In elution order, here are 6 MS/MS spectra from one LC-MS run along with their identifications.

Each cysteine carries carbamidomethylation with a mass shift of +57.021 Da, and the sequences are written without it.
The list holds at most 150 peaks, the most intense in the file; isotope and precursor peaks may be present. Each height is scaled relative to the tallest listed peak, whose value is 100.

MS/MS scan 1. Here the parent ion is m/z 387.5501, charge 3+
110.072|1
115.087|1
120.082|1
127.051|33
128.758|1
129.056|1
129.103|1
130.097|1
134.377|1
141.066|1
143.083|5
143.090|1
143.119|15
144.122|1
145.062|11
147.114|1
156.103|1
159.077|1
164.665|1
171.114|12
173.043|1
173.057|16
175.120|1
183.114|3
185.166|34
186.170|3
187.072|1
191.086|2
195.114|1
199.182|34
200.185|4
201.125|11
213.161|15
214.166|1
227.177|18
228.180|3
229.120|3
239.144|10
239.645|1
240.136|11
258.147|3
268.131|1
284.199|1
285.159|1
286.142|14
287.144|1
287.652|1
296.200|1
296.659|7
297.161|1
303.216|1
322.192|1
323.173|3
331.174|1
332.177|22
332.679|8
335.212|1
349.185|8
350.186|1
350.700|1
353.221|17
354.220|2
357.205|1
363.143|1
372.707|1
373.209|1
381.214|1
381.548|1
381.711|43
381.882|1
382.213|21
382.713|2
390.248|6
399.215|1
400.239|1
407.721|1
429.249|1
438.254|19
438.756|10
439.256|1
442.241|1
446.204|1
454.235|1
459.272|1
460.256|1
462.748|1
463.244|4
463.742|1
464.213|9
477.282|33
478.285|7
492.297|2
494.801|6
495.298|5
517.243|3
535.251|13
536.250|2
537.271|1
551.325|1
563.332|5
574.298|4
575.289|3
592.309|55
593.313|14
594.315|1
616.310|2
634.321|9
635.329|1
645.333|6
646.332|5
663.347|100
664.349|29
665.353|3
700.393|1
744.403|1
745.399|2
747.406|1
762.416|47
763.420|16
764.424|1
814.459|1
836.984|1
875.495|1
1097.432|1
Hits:
* GDLIVADSSRK: 99%
Calculated monoisotopic mass: 1159.6197 Da; Source protein: E3 ubiquitin-protein ligase TRIM32 (TRIM32, Q13049); Order taken from the database: G1-D2
Peak assignments:
147.114 y1 +K
303.216 y2 +R
390.248 y3 +S
477.282 y4 +S
239.144 y4++
592.309 y5 +D
296.659 y5++
663.347 y6 +A
332.177 y6++
762.416 y7 +V
381.711 y7++
875.495 y8 +I
438.254 y8++
494.801 y9++ +L
173.057 b2 +GD
286.142 b3 +L
129.103 y1-H2O
459.272 y4-H2O
460.256 y4-NH3
574.298 y5-H2O
287.652 y5-H2O++
645.333 y6-H2O
323.173 y6-H2O++
744.403 y7-H2O
372.707 y7-H2O++
429.249 y8-H2O++
268.131 b3-H2O
381.214 b4-H2O
551.325 b6-H2O
145.062 a2
258.147 a3
381.548 parent-H2O+++
143.119 internal VA-CO
159.077 internal AD-CO
171.114 internal VA
185.166 internal IV-CO
187.072 internal AD
199.182 internal LI-CO
201.125 internal DL-CO
213.161 internal IV
227.177 internal LI
229.120 internal DL
284.199 internal IVA
331.174 internal SSR
446.204 internal DSSR
144.122 internal VA-CO isotope
186.170 internal IV-CO isotope
200.185 internal LI-CO isotope
214.166 internal IV isotope
228.180 internal LI isotope
239.645 y4++ isotope
287.144 b3 isotope
297.161 y5++ isotope
332.679 y6++ isotope
373.209 y7-H2O++ isotope
381.882 parent-H2O+++ isotope
382.213 y7++ isotope
382.713 y7++ 2nd isotope
438.756 y8++ isotope
439.256 y8++ 2nd isotope
478.285 y4 isotope
495.298 y9++ isotope
593.313 y5 isotope
594.315 y5 2nd isotope
646.332 y6-H2O isotope
664.349 y6 isotope
665.353 y6 2nd isotope
763.420 y7 isotope
764.424 y7 2nd isotope

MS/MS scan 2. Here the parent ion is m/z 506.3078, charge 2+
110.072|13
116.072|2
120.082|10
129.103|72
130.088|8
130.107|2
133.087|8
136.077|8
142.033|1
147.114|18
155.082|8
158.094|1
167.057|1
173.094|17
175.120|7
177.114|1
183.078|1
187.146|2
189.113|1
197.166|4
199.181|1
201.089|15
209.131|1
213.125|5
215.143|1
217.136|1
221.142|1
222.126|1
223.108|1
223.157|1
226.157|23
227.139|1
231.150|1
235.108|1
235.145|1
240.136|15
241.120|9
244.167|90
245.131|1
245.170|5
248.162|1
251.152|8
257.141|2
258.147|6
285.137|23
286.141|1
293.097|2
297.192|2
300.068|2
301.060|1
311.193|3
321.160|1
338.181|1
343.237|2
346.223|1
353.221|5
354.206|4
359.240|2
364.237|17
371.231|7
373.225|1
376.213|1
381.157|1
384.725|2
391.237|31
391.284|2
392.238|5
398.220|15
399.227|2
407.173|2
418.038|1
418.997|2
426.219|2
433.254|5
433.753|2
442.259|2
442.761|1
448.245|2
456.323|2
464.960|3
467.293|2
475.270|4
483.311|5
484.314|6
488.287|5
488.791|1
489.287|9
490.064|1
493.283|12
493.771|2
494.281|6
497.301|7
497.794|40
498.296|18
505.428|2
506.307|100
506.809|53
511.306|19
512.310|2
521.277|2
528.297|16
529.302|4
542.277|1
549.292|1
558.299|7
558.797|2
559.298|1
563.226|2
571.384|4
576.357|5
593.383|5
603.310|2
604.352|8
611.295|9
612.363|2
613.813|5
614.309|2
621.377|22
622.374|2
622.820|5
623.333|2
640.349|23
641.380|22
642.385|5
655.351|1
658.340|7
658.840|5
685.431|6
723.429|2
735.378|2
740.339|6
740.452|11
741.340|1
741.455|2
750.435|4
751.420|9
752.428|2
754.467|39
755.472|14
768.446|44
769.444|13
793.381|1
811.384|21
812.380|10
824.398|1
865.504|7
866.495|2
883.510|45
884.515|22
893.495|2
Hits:
* KEILHFPK: 99%
Calculated monoisotopic mass: 1010.5913 Da; Source protein: E3 ubiquitin-protein ligase TRIM32 (TRIM32, Q13049); Order taken from the database: none
Peak assignments:
147.114 y1 +K
244.167 y2 +P
391.237 y3 +F
528.297 y4 +H
641.380 y5 +L
754.467 y6 +I
883.510 y7 +E
442.259 y7++
258.147 b2 +KE
371.231 b3 +I
484.314 b4 +L
621.377 b5 +H
311.193 b5++
768.446 b6 +F
384.725 b6++
865.504 b7 +P
433.254 b7++
129.103 y1-H2O
130.088 y1-NH3
226.157 y2-H2O
227.139 y2-NH3
373.225 y3-H2O
240.136 b2-H2O
241.120 b2-NH3
353.221 b3-H2O
354.206 b3-NH3
467.293 b4-NH3
604.352 b5-NH3
750.435 b6-H2O
751.420 b6-NH3
376.213 b6-NH3++
343.237 a3
456.323 a4
593.383 a5
740.452 a6
497.301 parent-H2O++
497.794 parent-NH3++
506.307 parent++
217.136 internal FP-CO
223.157 internal LH-CO
245.131 internal FP
251.152 internal LH
257.141 internal HF-CO
285.137 internal HF
364.237 internal ILH
398.220 internal LHF
493.283 internal EILH
511.306 internal ILHF
110.072 imm H
120.082 imm F
130.107 y1-H2O isotope
245.170 y2 isotope
286.141 internal HF isotope
392.238 y3 isotope
399.227 internal LHF isotope
433.753 b7++ isotope
442.761 y7++ isotope
498.296 parent-NH3++ isotope
506.809 parent++ isotope
512.310 internal ILHF isotope
529.302 y4 isotope
642.385 y5 isotope
741.455 a6 isotope
752.428 b6-NH3 isotope
755.472 y6 isotope
769.444 b6 isotope
884.515 y7 isotope

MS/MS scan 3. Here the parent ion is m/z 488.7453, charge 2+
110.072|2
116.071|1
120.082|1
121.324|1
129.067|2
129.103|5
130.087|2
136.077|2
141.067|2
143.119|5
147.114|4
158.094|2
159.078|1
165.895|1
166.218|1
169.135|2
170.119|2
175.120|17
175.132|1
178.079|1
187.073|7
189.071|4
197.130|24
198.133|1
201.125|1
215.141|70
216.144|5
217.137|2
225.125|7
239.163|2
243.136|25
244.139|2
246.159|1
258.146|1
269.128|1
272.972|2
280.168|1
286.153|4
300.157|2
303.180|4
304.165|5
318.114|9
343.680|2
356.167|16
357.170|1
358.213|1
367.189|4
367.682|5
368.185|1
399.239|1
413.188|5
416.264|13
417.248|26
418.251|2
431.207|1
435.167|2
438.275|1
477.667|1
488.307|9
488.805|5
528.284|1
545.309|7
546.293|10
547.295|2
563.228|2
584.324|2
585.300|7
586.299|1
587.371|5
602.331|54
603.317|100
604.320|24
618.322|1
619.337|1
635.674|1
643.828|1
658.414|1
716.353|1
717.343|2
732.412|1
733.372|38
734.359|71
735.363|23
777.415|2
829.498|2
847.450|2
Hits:
* ELMGELQ(+0.98)R: 99%
Calculated monoisotopic mass: 975.4695 Da; Source protein: E3 ubiquitin-protein ligase TRIM32 (TRIM32, Q13049); Order taken from the database: none
Peak assignments:
175.120 y1 +R
304.165 y2 +Q(+0.98)
417.248 y3 +L
546.293 y4 +E
603.317 y5 +G
734.359 y6 +M
367.682 y6++
847.450 y7 +L
243.136 b2 +EL
158.094 y1-NH3
286.153 y2-H2O
399.239 y3-H2O
528.284 y4-H2O
585.300 y5-H2O
716.353 y6-H2O
225.125 b2-H2O
356.167 b3-H2O
413.188 b4-H2O
215.141 a2
159.078 internal GE-CO
187.073 internal GE
189.071 internal MG
300.157 internal GEL
318.114 internal MGE
216.144 a2 isotope
244.139 b2 isotope
357.170 b3-H2O isotope
368.185 y6++ isotope
418.251 y3 isotope
547.295 y4 isotope
586.299 y5-H2O isotope
604.320 y5 isotope
735.363 y6 isotope

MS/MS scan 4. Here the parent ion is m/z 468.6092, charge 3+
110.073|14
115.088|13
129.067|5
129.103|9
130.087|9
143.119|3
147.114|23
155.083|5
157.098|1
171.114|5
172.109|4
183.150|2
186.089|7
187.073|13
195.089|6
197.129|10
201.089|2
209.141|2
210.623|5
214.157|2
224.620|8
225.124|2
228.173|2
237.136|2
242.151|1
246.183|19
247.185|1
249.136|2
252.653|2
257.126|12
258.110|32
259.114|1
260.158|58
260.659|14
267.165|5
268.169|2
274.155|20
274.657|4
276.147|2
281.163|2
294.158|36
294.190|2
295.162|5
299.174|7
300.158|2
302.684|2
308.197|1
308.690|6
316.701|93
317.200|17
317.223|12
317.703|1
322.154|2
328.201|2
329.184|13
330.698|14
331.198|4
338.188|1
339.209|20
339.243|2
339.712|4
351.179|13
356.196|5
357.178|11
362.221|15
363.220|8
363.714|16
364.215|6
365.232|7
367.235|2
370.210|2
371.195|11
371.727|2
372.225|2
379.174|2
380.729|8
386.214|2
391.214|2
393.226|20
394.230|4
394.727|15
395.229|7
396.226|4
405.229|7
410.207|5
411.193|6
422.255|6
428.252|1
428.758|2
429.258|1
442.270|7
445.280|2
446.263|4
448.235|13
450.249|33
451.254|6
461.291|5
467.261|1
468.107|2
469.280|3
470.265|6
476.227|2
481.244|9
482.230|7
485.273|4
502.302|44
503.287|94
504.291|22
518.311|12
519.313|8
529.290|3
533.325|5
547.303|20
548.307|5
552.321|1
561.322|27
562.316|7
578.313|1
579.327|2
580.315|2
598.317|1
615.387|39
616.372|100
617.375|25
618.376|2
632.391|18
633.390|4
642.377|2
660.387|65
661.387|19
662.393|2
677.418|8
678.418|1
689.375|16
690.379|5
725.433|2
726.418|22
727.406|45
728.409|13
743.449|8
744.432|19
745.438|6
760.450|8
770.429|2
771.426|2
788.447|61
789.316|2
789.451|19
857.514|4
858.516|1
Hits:
* VGHVGPLQIGQ(+0.98)AVK: 99%
Calculated monoisotopic mass: 1402.7932 Da; Source protein: E3 ubiquitin-protein ligase TRIM32 (TRIM32, Q13049); Order taken from the database: V1-G2
Peak assignments:
147.114 y1 +K
246.183 y2 +V
317.223 y3 +A
446.263 y4 +Q(+0.98)
503.287 y5 +G
616.372 y6 +I
308.690 y6++
744.432 y7 +Q
857.514 y8 +L
157.098 b2 +VG
294.158 b3 +H
393.226 b4 +V
450.249 b5 +G
547.303 b6 +P
274.155 b6++
660.387 b7 +L
330.698 b7++
788.447 b8 +Q
394.727 b8++
130.087 y1-NH3
228.173 y2-H2O
428.252 y4-H2O
727.406 y7-NH3
276.147 b3-H2O
529.290 b6-H2O
642.377 b7-H2O
386.214 b8-NH3++
129.103 a2
365.232 a4
422.255 a5
632.391 a7
760.450 a8
143.119 internal IG-CO
155.083 internal GP
171.114 internal IG
187.073 internal GQ(+0.98)
195.089 internal GH
201.089 internal Q(+0.98)A
209.141 internal HV-CO
214.157 internal LQ-CO
237.136 internal HV
242.151 internal LQ
258.110 internal GQ(+0.98)A
268.169 internal GPL
299.174 internal QIG
300.158 internal IGQ(+0.98)
351.179 internal GHVG
357.178 internal GQ(+0.98)AV
367.235 internal VGPL
371.195 internal IGQ(+0.98)A
391.214 internal HVGP
396.226 internal GPLQ
110.073 imm H
247.185 y2 isotope
259.114 internal GQ(+0.98)A isotope
274.657 b6++ isotope
295.162 b3 isotope
331.198 b7++ isotope
394.230 b4 isotope
395.229 b8++ isotope
451.254 b5 isotope
504.291 y5 isotope
548.307 b6 isotope
617.375 y6 isotope
618.376 y6 2nd isotope
633.390 a7 isotope
661.387 b7 isotope
662.393 b7 2nd isotope
728.409 y7-NH3 isotope
745.438 y7 isotope
789.451 b8 isotope
858.516 y8 isotope

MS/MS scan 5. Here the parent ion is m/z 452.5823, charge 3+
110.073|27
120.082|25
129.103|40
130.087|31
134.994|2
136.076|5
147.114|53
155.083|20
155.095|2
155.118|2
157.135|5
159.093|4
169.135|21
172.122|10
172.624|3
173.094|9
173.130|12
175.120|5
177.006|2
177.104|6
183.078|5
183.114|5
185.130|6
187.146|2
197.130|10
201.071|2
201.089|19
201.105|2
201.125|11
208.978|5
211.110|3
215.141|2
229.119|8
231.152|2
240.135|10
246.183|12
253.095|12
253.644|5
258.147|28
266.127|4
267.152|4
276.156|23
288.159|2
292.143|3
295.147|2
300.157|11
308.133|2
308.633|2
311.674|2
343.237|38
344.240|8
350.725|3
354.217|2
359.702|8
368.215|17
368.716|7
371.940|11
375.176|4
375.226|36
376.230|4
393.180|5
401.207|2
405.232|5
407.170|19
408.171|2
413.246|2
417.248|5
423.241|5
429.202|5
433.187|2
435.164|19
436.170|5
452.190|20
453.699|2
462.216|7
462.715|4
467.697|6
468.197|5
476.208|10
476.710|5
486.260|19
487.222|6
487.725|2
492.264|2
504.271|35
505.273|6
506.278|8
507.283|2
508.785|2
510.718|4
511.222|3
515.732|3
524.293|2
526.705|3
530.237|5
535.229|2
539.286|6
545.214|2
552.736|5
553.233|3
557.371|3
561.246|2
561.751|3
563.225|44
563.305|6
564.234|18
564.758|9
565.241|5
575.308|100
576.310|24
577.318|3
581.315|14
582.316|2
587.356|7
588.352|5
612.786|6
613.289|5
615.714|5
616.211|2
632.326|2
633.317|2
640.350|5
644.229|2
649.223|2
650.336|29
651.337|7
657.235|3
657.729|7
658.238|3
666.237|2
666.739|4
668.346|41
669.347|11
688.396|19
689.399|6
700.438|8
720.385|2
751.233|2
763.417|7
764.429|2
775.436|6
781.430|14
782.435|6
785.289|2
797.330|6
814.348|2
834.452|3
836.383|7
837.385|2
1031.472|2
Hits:
* KFFTGSLAEVEK: 99%
Calculated monoisotopic mass: 1354.7133 Da; Source protein: E3 ubiquitin-protein ligase TRIM32 (TRIM32, Q13049); Order taken from the database: K1-F3
Peak assignments:
147.114 y1 +K
276.156 y2 +E
375.226 y3 +V
504.271 y4 +E
575.308 y5 +A
288.159 y5++
688.396 y6 +L
423.241 b3 +KFF
524.293 b4 +T
581.315 b5 +G
668.346 b6 +S
781.430 b7 +L
129.103 y1-H2O
130.087 y1-NH3
258.147 y2-H2O
486.260 y4-H2O
405.232 b3-H2O
506.278 b4-H2O
253.644 b4-H2O++
563.305 b5-H2O
650.336 b6-H2O
763.417 b7-H2O
834.452 b8-H2O
640.350 a6
157.135 internal LA-CO
173.094 internal AE-CO
173.130 internal SL-CO
183.078 internal AE-H2O
183.114 internal SL-H2O
185.130 internal LA
201.089 internal AE
201.125 internal SL
211.110 internal EV-H2O
229.119 internal EV
267.152 internal FF-CO
295.147 internal FF
300.157 internal AEV
393.180 internal FTGS
401.207 internal SLAE
429.202 internal AEVE
120.082 imm F
376.230 y3 isotope
505.273 y4 isotope
507.283 b4-H2O isotope
576.310 y5 isotope
577.318 y5 2nd isotope
582.316 b5 isotope
651.337 b6-H2O isotope
669.347 b6 isotope
689.399 y6 isotope
782.435 b7 isotope

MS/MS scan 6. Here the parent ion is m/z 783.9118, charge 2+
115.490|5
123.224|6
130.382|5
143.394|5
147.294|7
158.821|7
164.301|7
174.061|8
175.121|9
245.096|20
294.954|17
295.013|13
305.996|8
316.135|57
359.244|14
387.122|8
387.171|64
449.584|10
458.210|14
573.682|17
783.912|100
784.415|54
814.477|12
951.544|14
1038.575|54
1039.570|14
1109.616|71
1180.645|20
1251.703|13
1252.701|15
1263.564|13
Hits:
* (+42.01)-MAAAAASHLNLDALR: 99%
Calculated monoisotopic mass: 1565.7984 Da; Source protein: E3 ubiquitin-protein ligase TRIM32 (TRIM32, Q13049); Order taken from the database: L9-D12, A13-L14
Peak assignments:
175.121 y1 +R
359.244 y3 +AL
814.477 y7
951.544 y8 +H
1038.575 y9 +S
1109.616 y10 +A
1180.645 y11 +A
1251.703 y12 +A
174.061 b1 +(+42.01)-M
245.096 b2 +A
316.135 b3 +A
387.171 b4 +A
458.210 b5 +A
783.912 parent++
784.415 parent++ isotope
1039.570 y9 isotope
1252.701 y12 isotope

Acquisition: The biological material was derived from Homo sapiens. Enzyme: trypsin. The fragments were produced by HCD.